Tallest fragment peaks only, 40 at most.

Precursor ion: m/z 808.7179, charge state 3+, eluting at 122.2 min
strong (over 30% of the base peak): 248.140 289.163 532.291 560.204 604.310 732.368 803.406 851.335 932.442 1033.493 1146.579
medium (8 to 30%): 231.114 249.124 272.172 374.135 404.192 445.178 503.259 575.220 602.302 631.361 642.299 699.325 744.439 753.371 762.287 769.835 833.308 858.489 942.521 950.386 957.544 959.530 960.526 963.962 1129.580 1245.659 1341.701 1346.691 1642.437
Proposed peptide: EFDADMAAVQTVITEAQTVDNR
Probability correct: 99%
Mods: none; Chemical formula: C101H162N28O39S; Calculated monoisotopic mass: 2423.1275 Da; Error: +1.8 ppm; Intensity explained: 63%; Bond coverage: 13 of 21; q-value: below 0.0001; Order not shown by the fragments: E1-A8, N21-R22
Fragment assignments: 249.124: a2+ | 289.163: y2+ | 374.135: b3-H2O+ | 404.192: y3+ | 445.178: b4-H2O+ | 503.259: y4+ | 560.204: b5-H2O+ | 604.310: y5+ | 732.368: y6+ | 762.287: b7-H2O+ | 803.406: y7+ | 833.308: b8-H2O+ | 851.335: b8+ | 932.442: y8+ | 950.386: b9+ | 1033.493: y9+ | 1146.579: y10+ | 1245.659: y11+ | 1346.691: y12+

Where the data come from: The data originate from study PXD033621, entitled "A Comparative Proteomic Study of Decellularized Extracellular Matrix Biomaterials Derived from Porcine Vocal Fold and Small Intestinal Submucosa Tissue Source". Material from Sus scrofa was analysed. Sample conditions: material: vocal fold; treatment: decellularized. The digestion used trypsin. Instrument = Orbitrap Fusion.